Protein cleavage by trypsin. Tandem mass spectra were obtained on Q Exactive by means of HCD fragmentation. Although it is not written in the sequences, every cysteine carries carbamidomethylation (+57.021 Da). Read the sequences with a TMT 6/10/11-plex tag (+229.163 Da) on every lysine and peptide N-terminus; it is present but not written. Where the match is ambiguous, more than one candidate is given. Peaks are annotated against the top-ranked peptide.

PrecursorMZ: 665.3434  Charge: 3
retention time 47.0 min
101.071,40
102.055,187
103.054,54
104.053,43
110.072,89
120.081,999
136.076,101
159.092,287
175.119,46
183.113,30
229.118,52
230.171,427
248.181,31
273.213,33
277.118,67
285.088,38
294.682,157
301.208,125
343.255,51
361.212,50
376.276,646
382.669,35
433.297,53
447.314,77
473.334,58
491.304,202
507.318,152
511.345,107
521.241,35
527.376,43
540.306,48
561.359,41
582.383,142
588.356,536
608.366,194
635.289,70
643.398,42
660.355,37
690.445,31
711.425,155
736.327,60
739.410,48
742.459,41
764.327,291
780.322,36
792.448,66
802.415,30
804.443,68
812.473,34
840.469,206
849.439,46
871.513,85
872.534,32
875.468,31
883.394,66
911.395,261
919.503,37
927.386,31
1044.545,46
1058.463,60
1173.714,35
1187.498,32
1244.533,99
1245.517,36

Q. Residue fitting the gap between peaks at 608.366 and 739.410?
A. The two peaks differ by 131.044; this matches methionine (M), residue mass 131.040.

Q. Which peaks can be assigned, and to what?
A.
- imm E, 102.055
- imm M, 104.053
- imm W, 159.092
- tag ion, 230.171
- a1, 273.213
- b1, 301.208
- y1, 376.276
- y2, 507.318
- b3, 511.345
- b4, 582.383
- y3, 608.366
- b5, 711.425
- y4, 739.410
- a6, 812.473
- b6, 840.469

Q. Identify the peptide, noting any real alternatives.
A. APLAEEWDNMTMK
Estimated confidence: 99%

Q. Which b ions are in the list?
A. b1, b3, b4, b5 and b6.